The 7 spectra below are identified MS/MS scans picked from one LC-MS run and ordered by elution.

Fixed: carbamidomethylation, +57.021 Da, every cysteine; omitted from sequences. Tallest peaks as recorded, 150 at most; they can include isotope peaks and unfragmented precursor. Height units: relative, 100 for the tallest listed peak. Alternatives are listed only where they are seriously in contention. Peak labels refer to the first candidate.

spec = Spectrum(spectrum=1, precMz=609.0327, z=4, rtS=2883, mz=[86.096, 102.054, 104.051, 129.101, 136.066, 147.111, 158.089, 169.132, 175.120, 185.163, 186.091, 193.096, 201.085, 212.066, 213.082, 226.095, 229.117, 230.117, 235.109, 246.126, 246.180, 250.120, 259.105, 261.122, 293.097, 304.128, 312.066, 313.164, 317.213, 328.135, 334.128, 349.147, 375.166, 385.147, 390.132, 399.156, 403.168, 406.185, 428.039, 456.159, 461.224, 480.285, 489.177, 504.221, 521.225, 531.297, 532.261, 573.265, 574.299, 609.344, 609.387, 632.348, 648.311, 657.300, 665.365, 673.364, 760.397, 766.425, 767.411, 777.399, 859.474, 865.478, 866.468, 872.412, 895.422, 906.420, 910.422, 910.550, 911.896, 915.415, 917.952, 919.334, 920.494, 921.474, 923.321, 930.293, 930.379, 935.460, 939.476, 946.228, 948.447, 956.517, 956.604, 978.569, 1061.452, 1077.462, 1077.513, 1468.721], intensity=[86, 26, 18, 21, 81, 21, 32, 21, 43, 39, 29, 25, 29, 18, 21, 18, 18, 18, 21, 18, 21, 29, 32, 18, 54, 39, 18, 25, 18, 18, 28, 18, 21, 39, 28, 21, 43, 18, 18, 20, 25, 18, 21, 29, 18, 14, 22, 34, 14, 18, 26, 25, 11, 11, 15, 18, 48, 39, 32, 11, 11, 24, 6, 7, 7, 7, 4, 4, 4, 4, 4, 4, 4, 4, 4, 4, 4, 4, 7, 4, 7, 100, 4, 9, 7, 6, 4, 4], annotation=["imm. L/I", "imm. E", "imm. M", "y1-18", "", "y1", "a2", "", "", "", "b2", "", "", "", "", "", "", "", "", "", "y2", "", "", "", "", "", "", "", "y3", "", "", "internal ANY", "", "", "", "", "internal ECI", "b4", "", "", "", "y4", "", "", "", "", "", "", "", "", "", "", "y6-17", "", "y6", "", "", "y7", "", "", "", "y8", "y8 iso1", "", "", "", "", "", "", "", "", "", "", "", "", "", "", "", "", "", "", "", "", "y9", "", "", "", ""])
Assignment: NAGYTVDGGMAEECIVTANYAVK
Match confidence: 90%
Also possible: n/a
Modifications: only the fixed ones; Precursor mass error: +1.2 ppm; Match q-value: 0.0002; Precursor neutral mass: 2432.102 Da

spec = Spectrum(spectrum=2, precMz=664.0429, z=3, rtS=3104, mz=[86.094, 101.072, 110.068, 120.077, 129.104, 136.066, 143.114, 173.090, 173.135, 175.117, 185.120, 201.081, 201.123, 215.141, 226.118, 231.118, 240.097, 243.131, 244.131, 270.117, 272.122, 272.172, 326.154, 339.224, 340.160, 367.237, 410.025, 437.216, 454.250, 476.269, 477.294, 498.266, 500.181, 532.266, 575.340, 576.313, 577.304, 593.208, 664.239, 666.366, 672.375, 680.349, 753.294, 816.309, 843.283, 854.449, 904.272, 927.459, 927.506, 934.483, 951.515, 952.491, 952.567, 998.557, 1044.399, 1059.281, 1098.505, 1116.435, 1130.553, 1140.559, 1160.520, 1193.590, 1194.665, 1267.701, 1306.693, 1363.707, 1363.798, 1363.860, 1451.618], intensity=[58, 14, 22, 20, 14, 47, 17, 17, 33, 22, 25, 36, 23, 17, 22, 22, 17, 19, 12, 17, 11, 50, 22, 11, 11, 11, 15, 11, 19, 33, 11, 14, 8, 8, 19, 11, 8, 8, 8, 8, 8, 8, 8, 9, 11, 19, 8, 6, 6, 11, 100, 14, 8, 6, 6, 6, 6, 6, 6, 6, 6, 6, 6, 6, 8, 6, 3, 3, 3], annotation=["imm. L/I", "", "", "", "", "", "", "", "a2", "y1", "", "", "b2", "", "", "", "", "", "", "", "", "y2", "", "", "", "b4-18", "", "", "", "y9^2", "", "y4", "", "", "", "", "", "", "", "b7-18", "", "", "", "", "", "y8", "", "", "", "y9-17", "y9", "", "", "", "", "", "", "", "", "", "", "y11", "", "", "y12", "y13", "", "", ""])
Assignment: TVLAELGLELPGGNKPEPR
Match confidence: 90%
Also possible: n/a
Modifications: none; Precursor mass error: +8.7 ppm; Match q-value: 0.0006; Precursor neutral mass: 1989.107 Da

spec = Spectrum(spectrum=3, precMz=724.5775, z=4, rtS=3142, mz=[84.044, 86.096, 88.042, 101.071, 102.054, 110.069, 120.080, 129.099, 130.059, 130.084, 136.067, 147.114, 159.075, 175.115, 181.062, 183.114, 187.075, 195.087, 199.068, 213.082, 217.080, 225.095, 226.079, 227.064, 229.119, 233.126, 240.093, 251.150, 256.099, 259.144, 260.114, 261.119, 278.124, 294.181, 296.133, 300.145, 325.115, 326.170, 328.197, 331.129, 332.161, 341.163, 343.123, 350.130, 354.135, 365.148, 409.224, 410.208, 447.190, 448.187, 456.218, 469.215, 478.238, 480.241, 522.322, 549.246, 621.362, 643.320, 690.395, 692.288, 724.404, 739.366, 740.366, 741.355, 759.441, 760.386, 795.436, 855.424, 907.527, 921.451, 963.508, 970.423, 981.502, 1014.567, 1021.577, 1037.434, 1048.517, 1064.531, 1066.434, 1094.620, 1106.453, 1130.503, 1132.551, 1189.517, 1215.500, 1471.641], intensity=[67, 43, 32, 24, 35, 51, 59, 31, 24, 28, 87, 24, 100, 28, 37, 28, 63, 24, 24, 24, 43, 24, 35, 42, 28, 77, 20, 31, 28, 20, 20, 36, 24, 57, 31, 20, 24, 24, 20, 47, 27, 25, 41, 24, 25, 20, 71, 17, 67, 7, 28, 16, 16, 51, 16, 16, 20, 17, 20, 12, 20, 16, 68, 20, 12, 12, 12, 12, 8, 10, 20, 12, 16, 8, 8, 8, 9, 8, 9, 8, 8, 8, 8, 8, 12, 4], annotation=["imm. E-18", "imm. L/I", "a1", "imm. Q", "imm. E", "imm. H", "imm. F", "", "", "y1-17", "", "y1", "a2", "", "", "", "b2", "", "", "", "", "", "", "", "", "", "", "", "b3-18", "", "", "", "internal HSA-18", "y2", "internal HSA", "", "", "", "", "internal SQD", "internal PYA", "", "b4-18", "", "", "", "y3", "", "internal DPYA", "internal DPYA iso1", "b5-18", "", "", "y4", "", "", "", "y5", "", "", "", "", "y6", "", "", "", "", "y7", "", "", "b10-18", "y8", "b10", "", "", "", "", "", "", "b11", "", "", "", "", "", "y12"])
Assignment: DASSIVLHSALSQDEQDEDDPYADFK
Match confidence: 90%
Also possible: n/a
Modifications: none; Precursor mass error: +2.7 ppm; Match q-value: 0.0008; Precursor neutral mass: 2894.281 Da

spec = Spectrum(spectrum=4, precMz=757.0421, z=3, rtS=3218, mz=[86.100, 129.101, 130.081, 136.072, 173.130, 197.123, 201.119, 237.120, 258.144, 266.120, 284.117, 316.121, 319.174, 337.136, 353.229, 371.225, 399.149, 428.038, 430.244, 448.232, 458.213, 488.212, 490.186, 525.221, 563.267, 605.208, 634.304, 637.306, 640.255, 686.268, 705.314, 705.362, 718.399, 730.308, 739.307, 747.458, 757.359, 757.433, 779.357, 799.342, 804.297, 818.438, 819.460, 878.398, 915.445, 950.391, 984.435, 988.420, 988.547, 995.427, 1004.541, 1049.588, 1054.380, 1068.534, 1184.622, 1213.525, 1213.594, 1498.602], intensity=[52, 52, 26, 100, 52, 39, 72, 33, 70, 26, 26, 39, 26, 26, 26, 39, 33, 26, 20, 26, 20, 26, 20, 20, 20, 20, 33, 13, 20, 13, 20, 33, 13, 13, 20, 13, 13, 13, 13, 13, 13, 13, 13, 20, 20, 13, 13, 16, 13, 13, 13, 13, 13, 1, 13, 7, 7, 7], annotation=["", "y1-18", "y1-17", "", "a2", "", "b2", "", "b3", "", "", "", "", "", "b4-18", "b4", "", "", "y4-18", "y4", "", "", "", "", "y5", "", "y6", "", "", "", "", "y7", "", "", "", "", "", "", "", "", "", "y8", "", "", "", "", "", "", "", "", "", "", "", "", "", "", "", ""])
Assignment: SLGLITADSDDVTYIAADEATK
Match confidence: 90%
Also possible: n/a
Modifications: none; Precursor mass error: +1.6 ppm; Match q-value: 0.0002; Precursor neutral mass: 2268.104 Da

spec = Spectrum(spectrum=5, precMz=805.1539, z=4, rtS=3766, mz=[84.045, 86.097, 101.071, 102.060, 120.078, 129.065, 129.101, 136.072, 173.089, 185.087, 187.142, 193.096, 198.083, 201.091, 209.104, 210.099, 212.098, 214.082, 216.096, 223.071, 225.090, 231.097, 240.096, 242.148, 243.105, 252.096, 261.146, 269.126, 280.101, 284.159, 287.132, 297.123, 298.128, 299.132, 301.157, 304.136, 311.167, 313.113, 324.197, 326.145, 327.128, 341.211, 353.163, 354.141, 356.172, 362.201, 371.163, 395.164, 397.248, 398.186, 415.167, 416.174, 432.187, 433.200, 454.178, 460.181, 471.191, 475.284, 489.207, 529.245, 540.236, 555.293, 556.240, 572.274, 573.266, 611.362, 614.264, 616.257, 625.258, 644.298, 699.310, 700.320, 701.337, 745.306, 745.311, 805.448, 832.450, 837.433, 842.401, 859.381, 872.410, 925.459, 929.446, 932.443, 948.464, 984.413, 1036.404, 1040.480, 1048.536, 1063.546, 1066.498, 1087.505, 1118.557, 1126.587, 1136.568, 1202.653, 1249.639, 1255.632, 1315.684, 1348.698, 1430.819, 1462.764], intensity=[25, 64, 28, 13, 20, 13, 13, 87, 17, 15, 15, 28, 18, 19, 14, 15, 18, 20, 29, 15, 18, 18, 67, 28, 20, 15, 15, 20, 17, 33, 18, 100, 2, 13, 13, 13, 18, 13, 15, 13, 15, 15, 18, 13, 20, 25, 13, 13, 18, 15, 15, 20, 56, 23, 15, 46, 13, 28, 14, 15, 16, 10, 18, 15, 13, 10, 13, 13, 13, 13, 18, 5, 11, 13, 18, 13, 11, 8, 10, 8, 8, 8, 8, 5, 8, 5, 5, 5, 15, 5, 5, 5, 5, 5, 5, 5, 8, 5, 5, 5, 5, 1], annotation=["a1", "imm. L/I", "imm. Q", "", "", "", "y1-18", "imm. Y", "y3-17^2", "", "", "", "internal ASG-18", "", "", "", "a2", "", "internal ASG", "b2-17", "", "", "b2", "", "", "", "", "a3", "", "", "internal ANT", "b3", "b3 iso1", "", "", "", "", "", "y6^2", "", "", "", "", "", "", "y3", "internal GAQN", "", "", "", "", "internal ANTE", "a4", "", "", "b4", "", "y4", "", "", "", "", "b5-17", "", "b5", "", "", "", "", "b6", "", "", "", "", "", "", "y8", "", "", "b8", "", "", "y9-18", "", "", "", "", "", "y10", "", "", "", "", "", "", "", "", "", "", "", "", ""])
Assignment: [-17.0265]-QQGYLANTEASGAQNIQLVLSTDNATALTNK
Match confidence: 90%
Also possible: n/a
Modifications: cyclisation to pyroglutamate on the N-terminus; Precursor mass error: -1.0 ppm; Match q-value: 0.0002; Precursor neutral mass: 3216.586 Da

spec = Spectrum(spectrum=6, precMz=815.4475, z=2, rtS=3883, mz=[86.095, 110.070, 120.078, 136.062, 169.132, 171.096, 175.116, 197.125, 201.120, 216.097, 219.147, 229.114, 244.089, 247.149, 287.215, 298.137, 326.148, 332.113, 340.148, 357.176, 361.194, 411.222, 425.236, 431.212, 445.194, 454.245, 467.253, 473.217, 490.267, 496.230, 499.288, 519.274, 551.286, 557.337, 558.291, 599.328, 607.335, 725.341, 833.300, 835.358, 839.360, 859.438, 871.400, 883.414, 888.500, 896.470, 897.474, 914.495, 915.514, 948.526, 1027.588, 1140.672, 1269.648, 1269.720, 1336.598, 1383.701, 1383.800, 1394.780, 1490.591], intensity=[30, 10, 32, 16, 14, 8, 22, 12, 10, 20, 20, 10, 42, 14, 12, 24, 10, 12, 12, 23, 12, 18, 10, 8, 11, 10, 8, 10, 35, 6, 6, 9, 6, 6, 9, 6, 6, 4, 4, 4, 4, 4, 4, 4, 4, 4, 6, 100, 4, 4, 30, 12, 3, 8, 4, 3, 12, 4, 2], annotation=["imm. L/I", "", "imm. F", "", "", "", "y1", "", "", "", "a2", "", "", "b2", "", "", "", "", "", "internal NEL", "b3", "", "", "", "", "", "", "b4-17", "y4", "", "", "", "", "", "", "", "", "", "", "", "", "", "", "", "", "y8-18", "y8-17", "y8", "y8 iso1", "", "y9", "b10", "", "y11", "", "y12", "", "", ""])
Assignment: FVNELLPVIDSLDR
Match confidence: 90%
Also possible: n/a
Modifications: none; Precursor mass error: +1.9 ppm; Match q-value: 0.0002; Precursor neutral mass: 1628.880 Da

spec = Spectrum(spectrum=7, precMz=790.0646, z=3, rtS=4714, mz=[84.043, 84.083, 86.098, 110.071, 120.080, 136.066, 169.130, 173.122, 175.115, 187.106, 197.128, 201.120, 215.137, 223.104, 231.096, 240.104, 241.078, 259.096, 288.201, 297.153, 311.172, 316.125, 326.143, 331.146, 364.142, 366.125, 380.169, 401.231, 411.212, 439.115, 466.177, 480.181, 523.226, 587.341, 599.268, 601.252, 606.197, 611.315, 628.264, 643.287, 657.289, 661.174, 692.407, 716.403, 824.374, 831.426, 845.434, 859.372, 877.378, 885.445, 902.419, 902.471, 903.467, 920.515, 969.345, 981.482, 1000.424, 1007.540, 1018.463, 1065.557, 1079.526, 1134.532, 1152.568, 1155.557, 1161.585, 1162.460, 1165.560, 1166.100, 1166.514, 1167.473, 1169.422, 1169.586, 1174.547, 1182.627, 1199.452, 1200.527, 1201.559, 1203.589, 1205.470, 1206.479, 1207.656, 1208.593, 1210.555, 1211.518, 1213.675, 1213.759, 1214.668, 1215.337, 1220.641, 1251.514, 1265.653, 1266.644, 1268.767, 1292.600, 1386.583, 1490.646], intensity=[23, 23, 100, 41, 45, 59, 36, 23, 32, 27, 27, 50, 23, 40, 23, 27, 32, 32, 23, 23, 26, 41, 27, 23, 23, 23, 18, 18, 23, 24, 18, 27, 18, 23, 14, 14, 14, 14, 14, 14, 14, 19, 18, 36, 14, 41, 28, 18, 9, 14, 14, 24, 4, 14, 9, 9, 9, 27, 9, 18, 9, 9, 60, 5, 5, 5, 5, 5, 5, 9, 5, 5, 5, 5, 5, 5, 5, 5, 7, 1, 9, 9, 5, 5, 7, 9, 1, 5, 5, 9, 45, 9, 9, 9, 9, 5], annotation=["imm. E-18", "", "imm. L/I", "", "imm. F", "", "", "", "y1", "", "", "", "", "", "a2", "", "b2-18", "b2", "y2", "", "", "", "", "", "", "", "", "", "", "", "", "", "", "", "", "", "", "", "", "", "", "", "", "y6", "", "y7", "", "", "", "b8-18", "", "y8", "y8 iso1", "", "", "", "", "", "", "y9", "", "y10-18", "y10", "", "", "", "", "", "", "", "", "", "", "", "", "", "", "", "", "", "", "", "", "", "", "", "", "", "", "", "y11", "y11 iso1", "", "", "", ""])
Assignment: EEIFGPVMSILSYADEAEVIR
Match confidence: 99%
Also possible: n/a
Modifications: none; Precursor mass error: +2.2 ppm; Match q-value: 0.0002; Precursor neutral mass: 2367.172 Da

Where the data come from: Phosphoproteomic-style LC-MS/MS runs of what is probably Klebsiella pneumoniae, with peptides enriched by hydroxy acid-modified metal oxide chromatography (HAMMOC). Runs include enriched samples, a precipitate fraction and a magA-labelled sample set, each in duplicate. The proteins had been digested by trypsin.